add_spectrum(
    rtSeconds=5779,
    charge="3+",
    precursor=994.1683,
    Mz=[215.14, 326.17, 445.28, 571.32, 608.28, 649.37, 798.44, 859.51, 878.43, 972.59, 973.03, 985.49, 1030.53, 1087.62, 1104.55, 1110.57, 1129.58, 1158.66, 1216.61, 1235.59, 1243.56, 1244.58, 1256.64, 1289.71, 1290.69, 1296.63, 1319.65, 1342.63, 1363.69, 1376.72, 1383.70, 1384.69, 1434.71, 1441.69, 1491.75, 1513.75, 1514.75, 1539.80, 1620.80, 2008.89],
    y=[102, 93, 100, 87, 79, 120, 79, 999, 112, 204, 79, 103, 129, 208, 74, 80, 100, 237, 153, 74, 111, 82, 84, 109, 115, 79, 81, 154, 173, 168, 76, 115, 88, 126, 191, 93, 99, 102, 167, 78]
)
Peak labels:
y5+	445.28
y7+ +GF	649.37
y9+ +PL	859.51
y10+ +I	972.59
y11+ +D	1087.62
y12+ +A	1158.66
y13+ +M	1289.71
y14+ +S	1376.72
y15+ +Y	1539.80
y26++	1383.70
b2+ +IT	215.14
b11+	1243.56
b12+ +V	1342.63
b13+ +V	1441.69
b18+	2008.89
y12-NH3++	571.32
internal-DIP	326.17
Sequence: ITENTSQYQGVVVYSMADIPLGFGVAAK with a sodium ion in place of a proton (+21.982 Da) (unlocalised), 40%

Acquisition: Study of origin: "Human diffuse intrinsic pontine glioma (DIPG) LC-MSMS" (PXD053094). Species: Homo sapiens. The sample: material: anti-Flag immunoprecipitate from whole-cell lysate; extract: Flag affinity pull-down, SDS-PAGE gel bands. Digestion protease: trypsin. Instrument: Q Exactive HF; fragmentation: HCD.